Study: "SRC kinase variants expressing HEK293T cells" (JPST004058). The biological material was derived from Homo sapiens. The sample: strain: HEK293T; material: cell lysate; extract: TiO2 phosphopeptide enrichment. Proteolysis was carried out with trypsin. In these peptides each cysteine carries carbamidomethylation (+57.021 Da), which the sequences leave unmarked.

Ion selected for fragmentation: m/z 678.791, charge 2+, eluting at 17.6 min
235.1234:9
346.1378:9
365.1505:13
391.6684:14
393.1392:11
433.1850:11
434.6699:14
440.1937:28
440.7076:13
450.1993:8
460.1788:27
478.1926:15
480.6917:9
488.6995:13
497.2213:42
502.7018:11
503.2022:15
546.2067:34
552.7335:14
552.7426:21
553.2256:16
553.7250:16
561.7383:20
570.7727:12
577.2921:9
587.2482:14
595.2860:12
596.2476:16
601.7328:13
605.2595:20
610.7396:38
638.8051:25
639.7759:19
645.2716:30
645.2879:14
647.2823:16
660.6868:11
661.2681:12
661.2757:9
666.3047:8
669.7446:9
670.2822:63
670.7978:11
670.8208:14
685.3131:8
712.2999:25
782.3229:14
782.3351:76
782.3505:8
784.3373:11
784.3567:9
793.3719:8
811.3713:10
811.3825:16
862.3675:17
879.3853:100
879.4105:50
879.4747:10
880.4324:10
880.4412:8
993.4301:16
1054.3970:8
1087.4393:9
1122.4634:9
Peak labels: y3 546.2067, y4 645.2716, y5 782.3351, y5^2 391.6684, y6 879.3853, y6^2 440.1937, y7 993.4301, y7^2 497.2213, y8 1122.4634, y8^2 561.7383, y9^2 605.2595, b4 478.1926, b6 712.2999, b7 811.3713, b8 1054.3970, y6-NH3 862.3675, y7-NH3^2 488.6995, y8-H2O^2 552.7335, y8-NH3^2 553.2256, y9-H2O^2 596.2476, b3-H2O 346.1378, b4-H2O 460.1788, b7-H2O 793.3719, a4 450.1993, prec-NH3^2 670.2822, y8-NH3^2 13C 553.7250
Candidates:
1. FSENPHVY[+79.9663]QR (secure)
Backbone bonds with an ion: 8 of 9 | Protein match: RNA/RNP complex-1-interacting phosphatase (DUSP11, O75319) | Precursor neutral mass: 1355.567 Da | Order taken from the database: Q9-R10